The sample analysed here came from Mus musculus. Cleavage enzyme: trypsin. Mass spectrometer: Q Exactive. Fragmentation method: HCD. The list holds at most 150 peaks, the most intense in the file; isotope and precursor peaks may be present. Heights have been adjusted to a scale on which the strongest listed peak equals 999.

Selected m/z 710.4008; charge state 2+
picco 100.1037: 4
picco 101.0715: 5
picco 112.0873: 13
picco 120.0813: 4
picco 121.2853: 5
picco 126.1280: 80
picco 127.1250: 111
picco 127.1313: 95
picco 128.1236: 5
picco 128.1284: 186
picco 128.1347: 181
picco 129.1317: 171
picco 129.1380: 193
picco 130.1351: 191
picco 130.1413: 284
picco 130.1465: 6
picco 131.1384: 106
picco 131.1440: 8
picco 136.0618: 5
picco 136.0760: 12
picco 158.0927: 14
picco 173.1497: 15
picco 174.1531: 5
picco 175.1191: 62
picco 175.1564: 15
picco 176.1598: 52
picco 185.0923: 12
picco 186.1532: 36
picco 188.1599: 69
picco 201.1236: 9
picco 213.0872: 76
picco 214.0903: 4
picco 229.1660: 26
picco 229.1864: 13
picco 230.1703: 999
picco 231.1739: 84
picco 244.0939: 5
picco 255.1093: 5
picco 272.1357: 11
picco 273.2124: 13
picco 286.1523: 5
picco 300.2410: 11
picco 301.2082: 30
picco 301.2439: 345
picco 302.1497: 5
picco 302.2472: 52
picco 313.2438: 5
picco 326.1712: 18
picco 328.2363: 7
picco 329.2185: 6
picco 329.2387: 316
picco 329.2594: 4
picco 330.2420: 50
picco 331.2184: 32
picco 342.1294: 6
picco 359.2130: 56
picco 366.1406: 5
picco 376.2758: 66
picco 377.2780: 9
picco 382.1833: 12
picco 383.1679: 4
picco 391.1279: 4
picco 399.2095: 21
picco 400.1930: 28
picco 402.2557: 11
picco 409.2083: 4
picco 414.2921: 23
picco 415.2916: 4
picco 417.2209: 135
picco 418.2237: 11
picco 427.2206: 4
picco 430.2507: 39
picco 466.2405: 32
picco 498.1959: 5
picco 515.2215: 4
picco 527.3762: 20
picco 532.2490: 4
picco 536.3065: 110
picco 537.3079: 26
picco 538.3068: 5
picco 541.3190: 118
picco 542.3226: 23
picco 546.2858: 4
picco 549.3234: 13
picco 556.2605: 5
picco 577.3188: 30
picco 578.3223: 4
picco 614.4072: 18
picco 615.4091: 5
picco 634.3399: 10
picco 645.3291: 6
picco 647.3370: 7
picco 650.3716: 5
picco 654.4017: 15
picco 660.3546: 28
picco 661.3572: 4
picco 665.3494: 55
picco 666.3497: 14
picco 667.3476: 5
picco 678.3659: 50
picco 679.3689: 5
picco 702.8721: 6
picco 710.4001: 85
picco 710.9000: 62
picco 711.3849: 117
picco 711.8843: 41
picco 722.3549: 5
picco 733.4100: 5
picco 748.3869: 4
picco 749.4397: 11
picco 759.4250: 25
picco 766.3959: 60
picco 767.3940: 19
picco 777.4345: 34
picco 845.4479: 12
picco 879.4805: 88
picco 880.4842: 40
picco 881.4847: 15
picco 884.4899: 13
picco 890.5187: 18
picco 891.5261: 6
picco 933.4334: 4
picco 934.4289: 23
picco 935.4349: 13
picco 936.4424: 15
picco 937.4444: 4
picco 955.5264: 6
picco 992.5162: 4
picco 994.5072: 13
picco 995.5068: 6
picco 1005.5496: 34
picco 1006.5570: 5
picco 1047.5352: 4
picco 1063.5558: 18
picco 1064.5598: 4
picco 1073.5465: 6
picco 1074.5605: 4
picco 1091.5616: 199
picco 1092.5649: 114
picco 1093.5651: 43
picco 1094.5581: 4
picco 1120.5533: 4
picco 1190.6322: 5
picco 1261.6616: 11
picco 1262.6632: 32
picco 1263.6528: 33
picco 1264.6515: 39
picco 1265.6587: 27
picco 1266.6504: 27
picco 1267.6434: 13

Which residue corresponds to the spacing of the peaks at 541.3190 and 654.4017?
The interval measures 113.0827 and matches leucine or isoleucine (L/I), residue mass 113.0841.

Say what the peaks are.
376.2758: y1, 536.3065: y2, 665.3494: y3, 766.3959: y4, 879.4805: y5, 994.5072: y6, 1091.5616: y7, 546.2858: y7++, 329.2387: b1, 541.3190: b3, 654.4017: b4, 884.4899: b6, 647.3370: y3-H2O, 748.3869: y4-H2O, 1073.5465: y7-H2O, 301.2439: a1, 710.4001: precursor++, 326.1712: PDI internal, 391.1279: TEC[Carbamidomethyl] internal, 427.2206: PDIT internal, 556.2605: PDITE internal, 230.1703: intact tag, 126.1280: reporter ion, 127.1250: reporter ion, 127.1313: reporter ion, 128.1236: reporter ion, 128.1284: reporter ion, 128.1347: reporter ion, 129.1317: reporter ion, 129.1380: reporter ion, 130.1351: reporter ion, 130.1413: reporter ion, 130.1465: reporter ion, 131.1384: reporter ion, 131.1440: reporter ion, 231.1739: intact tag isotope, 302.2472: a1 isotope, 330.2420: b1 isotope, 377.2780: y1 isotope, 537.3079: y2 isotope, 538.3068: y2 2nd isotope, 542.3226: b3 isotope, 666.3497: y3 isotope, 667.3476: y3 2nd isotope, 710.9000: precursor++ isotope, 767.3940: y4 isotope, 880.4842: y5 isotope, 881.4847: y5 2nd isotope, 995.5068: y6 isotope, 1092.5649: y7 isotope, 1093.5651: y7 2nd isotope

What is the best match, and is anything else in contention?
  [TMT6plex]-VPDITEC[Carbamidomethyl]K[TMT6plex] | 99%

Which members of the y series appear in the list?
y1, y2, y3, y4, y5, y6 and y7.